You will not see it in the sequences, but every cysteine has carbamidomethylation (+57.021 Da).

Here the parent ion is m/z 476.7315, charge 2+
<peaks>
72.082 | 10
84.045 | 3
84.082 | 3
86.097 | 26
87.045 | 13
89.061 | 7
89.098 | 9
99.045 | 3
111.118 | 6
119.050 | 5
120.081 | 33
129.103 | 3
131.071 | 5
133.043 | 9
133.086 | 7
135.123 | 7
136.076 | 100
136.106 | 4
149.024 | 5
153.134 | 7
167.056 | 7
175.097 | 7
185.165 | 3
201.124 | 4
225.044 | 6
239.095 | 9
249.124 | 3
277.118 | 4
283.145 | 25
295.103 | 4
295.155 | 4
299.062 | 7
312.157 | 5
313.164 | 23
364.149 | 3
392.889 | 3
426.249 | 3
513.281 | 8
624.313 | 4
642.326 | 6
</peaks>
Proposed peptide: YFESLCK(+6.02)
Conf.: very strong
PTMs: a heavy SILAC label on K7
Chemical formula: C37[13C]6H63N9O13S
Calculated monoisotopic mass: 951.4467 Da
Matched intensity: 69%
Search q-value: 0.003
Protein: UDP-glucuronosyltransferase (Ugt2b34, Q8K154)
Protein's organism: Mus musculus
Assignments:
| m/z | ion |
|---|---|
| 84.045 | immonium E-H2O |
| 86.097 | immonium L/I |
| 120.081 | immonium F |
| 133.043 | immonium C(cam) |
| 135.123 | y1-H2O |
| 136.076 | immonium Y |
| 136.106 | y1-NH3 |
| 153.134 | y1 |
| 201.124 | internal-SL |
| 249.124 | internal-FE-CO |
| 277.118 | internal-FE |
| 283.145 | a2 |
| 295.155 | y2-H2O |
| 313.164 | y2 |
| 364.149 | internal-FES |
| 426.249 | y3 |
| 513.281 | y4 |
| 624.313 | y5-H2O |
| 642.326 | y5 |

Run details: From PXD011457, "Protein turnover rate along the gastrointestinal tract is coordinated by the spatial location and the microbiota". The sample is from Mus musculus. The study measures protein turnover and expression of intestinal epithelial cell proteins in mice by in vivo stable isotope labelling over time. Five intestinal segments are compared, and germ-free mice are compared with conventionally raised mice. Proteins were digested with trypsin. Tandem mass spectra were obtained by HCD.